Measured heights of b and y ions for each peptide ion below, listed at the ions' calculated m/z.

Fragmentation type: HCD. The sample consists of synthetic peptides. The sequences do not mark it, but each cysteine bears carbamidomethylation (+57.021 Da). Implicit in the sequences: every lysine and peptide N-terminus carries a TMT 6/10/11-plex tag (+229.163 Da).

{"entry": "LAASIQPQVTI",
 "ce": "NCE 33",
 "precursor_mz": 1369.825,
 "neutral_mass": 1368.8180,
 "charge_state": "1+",
 "mz_values": [343.254, 414.291, 485.328, 557.329, 572.361, 685.445, 813.503, 910.556, 1038.615, 1137.683, 1238.731],
 "intensity_values": [12, 17, 22, 11, 48, 44, 100, 2, 12, 9, 3],
 "annotation": ["b1", "b2", "b3", "y5", "b4", "b5", "b6", "b7", "b8", "b9", "b10"]}

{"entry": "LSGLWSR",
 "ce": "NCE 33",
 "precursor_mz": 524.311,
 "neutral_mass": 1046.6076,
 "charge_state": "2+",
 "mz_values": [175.119, 262.151, 343.254, 430.286, 448.230, 487.308, 561.314, 600.392, 618.336, 705.368, 786.471, 873.503],
 "intensity_values": [77, 7, 33, 13, 5, 21, 2, 100, 11, 50, 49, 28],
 "annotation": ["y1", "y2", "b1", "b2", "y3", "b3", "y4", "b4", "y5", "y6", "b5", "b6"]}

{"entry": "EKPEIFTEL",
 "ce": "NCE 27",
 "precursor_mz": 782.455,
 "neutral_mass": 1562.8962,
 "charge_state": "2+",
 "mz_values": [261.145, 359.213, 362.192, 471.787, 509.261, 528.329, 601.863, 652.387, 716.471, 716.908, 848.440, 942.566, 1055.650, 1202.719, 1205.698, 1303.766],
 "intensity_values": [2, 7, 5, 22, 3, 27, 47, 51, 9, 100, 3, 2, 4, 4, 2, 2],
 "annotation": ["y2", "b1", "y3", "b4++", "y4", "b5++", "b6++", "b7++", "b2", "b8++", "y7", "b4", "b5", "b6", "y8", "b7"]}

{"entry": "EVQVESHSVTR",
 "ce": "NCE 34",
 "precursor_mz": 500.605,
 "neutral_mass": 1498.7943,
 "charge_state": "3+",
 "mz_values": [175.119, 276.167, 300.167, 343.683, 359.213, 375.235, 408.204, 458.281, 462.267, 519.775, 563.291, 586.340, 599.326, 663.349, 685.408, 686.358, 814.451, 815.401, 901.483, 914.469],
 "intensity_values": [43, 6, 59, 29, 18, 16, 10, 34, 96, 5, 10, 100, 47, 6, 42, 61, 33, 27, 30, 8],
 "annotation": ["y1", "y2", "y5++", "y6++", "b1", "y3", "y7++", "b2", "y4", "b7++", "b8++", "b3", "y5", "b10++", "b4", "y6", "b5", "y7", "b6", "y8"]}

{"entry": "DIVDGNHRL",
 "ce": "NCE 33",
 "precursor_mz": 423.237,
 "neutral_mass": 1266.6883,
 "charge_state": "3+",
 "mz_values": [132.102, 213.135, 270.156, 288.203, 298.667, 345.197, 356.180, 425.262, 458.281, 539.305, 557.350, 596.326, 672.377, 711.353, 729.398, 843.441],
 "intensity_values": [5, 9, 3, 8, 14, 49, 5, 16, 100, 8, 17, 26, 19, 33, 4, 2],
 "annotation": ["y1", "y3++", "y4++", "y2", "y5++", "b1", "y6++", "y3", "b2", "y4", "b3", "y5", "b4", "y6", "b5", "b6"]}

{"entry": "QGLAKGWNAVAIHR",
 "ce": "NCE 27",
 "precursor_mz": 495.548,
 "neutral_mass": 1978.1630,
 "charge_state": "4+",
 "mz_values": [175.119, 248.653, 298.187, 312.178, 333.706, 415.250, 425.262, 478.818, 496.299, 507.329, 528.334, 595.367, 600.369, 657.390, 666.405, 692.909, 742.443, 777.961, 780.448],
 "intensity_values": [5, 5, 5, 5, 2, 5, 9, 24, 100, 29, 5, 16, 14, 21, 5, 29, 3, 2, 3],
 "annotation": ["y1", "y4++", "y5++", "y2", "y6++", "b2", "y3", "b5++", "y4", "b6++", "b3", "y5", "b7++", "b8++", "y6", "b9++", "b10++", "b11++", "y7"]}

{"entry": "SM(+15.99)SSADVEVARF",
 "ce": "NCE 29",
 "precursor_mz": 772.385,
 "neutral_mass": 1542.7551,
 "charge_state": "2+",
 "mz_values": [317.202, 322.187, 393.224, 464.238, 492.293, 551.270, 621.336, 638.302, 689.845, 709.339, 720.404, 824.366, 835.431, 906.468, 923.434, 993.500, 1052.477, 1080.532, 1151.545, 1222.582, 1227.567],
 "intensity_values": [11, 2, 2, 6, 28, 3, 5, 4, 37, 4, 100, 60, 4, 5, 8, 11, 25, 10, 7, 4, 4],
 "annotation": ["b1", "y2", "y3", "b2", "y4", "b3", "y5", "b4", "b11++", "b5", "y6", "b6", "y7", "y8", "b7", "y9", "b8", "y10", "b9", "b10", "y11"]}

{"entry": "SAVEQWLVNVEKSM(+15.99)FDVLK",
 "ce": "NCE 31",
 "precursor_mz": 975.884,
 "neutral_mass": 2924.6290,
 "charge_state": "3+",
 "mz_values": [376.276, 388.239, 487.308, 489.360, 588.428, 616.350, 744.409, 892.505, 921.530, 930.488, 965.046, 998.581, 1038.564, 1043.572, 1142.641, 1169.611, 1220.172, 1275.688],
 "intensity_values": [100, 25, 25, 25, 100, 25, 25, 50, 75, 50, 25, 25, 25, 50, 50, 75, 25, 25],
 "annotation": ["y1", "b2", "b3", "y2", "y3", "b4", "b5", "y11++", "b12++", "b6", "b13++", "y13++", "b14++", "b7", "b8", "b16++", "y16++", "b18++"]}